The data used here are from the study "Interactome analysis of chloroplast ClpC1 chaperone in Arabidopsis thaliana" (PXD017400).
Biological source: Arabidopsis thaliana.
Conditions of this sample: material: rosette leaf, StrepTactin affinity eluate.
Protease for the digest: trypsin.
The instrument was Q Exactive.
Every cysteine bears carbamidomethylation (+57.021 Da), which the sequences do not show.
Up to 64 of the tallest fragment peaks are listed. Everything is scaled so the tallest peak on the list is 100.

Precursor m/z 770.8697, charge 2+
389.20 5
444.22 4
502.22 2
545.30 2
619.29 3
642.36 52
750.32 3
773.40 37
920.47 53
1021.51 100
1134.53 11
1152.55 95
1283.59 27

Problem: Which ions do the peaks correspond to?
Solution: y9 = 1021.51 | y10 = 1152.55 | y8 = 920.47 | y6 = 642.36 | y7 = 773.40 | y11 = 1283.59 | y10-H2O = 1134.53 | b5-H2O = 502.22

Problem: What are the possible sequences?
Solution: GSLMMTFMPAIGER (0.99)